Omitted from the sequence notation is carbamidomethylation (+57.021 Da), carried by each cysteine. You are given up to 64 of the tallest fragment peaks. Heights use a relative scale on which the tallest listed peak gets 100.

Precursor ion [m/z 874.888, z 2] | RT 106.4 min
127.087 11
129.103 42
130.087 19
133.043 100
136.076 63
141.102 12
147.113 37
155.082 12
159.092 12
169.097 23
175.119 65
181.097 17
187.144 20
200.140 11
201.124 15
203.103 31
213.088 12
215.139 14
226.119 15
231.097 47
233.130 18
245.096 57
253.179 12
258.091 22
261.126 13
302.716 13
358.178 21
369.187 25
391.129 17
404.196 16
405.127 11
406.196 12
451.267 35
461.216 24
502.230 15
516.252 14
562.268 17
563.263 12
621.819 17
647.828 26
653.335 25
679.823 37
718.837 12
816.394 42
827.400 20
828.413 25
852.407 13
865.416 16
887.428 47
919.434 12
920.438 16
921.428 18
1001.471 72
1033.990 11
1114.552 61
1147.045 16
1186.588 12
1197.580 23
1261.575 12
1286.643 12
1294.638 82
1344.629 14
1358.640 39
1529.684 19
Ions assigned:
ion	m/z
y1 +R	175.119
y3 +YI	451.267
y5 +SD	653.335
y6 +Y	816.394
y7 +A	887.428
y8 +N	1001.471
y9 +L	1114.552
y10 +M(ox)	1261.575
y11 +P	1358.640
y11++	679.823
b2 +TE	231.097
b3 +C	391.129
y11-CH4SO	1294.638
y11-CH4SO++	647.828
b2-H2O	213.088
a2	203.103
internal PM(ox)L	358.178
internal CPM(ox)	405.127
imm. C(cam)	133.043
imm. Y	136.076
Best match: TECPM(ox)LNAYSDYIR (high)
PTMs: oxidation on M5; Chemical formula: C74H113N19O26S2; Monoisotopic mass: 1747.7546 Da; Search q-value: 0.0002; From protein: RNA-binding protein RO60 (rop-1, Q27274); Species: Caenorhabditis elegans; Measured neutral mass: 1747.761 Da

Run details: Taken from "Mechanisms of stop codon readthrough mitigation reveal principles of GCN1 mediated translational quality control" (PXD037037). The study's record names Caenorhabditis elegans and Homo sapiens. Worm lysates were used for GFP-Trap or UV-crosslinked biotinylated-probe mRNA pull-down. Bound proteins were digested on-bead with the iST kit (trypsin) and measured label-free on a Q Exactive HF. The sample was digested using trypsin. Instrument = Q Exactive HF; fragmentation = HCD.